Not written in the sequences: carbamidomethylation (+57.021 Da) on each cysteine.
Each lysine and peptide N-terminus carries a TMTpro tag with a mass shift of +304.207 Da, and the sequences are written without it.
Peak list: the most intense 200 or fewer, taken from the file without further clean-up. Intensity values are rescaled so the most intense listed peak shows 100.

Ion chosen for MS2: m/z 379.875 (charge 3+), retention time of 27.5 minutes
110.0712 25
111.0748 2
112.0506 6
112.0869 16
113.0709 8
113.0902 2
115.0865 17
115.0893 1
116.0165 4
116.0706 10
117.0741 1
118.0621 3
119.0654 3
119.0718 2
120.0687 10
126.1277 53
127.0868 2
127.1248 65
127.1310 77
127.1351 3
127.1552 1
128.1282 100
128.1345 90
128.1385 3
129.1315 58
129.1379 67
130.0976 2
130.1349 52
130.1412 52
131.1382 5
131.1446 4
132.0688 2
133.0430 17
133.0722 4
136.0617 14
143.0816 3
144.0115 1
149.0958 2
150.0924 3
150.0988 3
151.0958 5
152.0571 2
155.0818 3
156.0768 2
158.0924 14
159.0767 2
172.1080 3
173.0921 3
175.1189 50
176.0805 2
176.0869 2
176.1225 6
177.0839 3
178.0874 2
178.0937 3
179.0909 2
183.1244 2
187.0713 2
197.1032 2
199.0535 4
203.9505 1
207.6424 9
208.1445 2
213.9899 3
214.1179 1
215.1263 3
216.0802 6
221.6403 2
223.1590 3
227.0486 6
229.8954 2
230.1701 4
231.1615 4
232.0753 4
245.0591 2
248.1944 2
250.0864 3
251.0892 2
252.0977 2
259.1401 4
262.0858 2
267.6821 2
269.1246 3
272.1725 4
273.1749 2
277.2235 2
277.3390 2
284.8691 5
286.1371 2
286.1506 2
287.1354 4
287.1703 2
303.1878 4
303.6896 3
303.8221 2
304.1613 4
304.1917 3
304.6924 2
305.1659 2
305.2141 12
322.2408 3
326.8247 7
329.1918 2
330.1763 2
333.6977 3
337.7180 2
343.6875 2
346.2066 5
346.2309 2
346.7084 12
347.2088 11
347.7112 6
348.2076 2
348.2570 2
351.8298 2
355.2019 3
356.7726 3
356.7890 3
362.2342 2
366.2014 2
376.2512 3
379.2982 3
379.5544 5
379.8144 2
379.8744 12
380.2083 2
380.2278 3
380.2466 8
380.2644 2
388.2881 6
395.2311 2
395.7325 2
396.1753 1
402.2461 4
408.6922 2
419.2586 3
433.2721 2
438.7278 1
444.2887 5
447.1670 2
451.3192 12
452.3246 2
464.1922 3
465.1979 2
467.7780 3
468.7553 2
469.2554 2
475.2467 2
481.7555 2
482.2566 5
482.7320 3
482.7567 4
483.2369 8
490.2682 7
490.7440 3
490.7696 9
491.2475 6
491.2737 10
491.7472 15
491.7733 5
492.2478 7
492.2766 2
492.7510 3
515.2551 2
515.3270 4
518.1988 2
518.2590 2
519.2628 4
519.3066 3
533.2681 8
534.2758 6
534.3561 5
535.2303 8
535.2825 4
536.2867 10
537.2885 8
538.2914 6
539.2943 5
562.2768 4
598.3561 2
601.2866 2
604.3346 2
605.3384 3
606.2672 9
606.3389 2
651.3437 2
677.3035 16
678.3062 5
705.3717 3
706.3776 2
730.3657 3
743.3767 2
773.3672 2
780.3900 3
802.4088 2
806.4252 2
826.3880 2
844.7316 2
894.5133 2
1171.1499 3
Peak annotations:
| m/z | ion |
|---|---|
| 112.0869 | R-NH3 immonium |
| 113.0902 | R-NH3 immonium+i |
| 126.1277 | reporter ion |
| 127.1248 | reporter ion |
| 127.1310 | reporter ion |
| 127.1351 | reporter ion |
| 128.1282 | reporter ion |
| 128.1345 | reporter ion |
| 128.1385 | reporter ion |
| 129.1315 | reporter ion |
| 129.1379 | reporter ion |
| 130.1349 | reporter ion |
| 130.1412 | reporter ion |
| 131.1382 | reporter ion |
| 131.1446 | reporter ion |
| 133.0430 | C(cam) immonium |
| 158.0924 | y1-NH3 |
| 175.1189 | y1 |
| 176.1225 | y1+i |
| 214.1179 | internal-AAA |
| 231.1615 | b1²⁺ |
| 286.1506 | y2-H2O |
| 287.1354 | y2-NH3 |
| 304.1613 | y2 |
| 305.1659 | y2+i |
| 305.2141 | cleaved tag |
| 337.7180 | b4²⁺ |
| 379.8744 | parent³⁺ |
| 380.2083 | parent³⁺+i |
| 447.1670 | y3-NH3 |
| 464.1922 | y3 |
| 465.1979 | y3+i |
| 482.2566 | b6²⁺ |
| 482.7567 | b6²⁺+i |
| 515.3270 | b2-NH3 |
| 518.1988 | y4-NH3 |
| 535.2303 | y4 |
| 606.2672 | y5 |
| 677.3035 | y6 |
| 678.3062 | y6+i |
Best candidate: RAAACER - confident, 99%
Chemical formula: C39[13C]7H81N15[15N]2O14S | Intensity explained: 58% | Bond coverage: 6 of 6 | Protein match: Transforming growth factor beta-2 proprotein (TGFB2, P61812) | Location: 85-91 | Organism: Homo sapiens | Precursor neutral mass: 1136.603 Da

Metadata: Sample from Homo sapiens. Protease for the digest: trypsin. Instrument and fragmentation method: Orbitrap Exploris 480, HCD.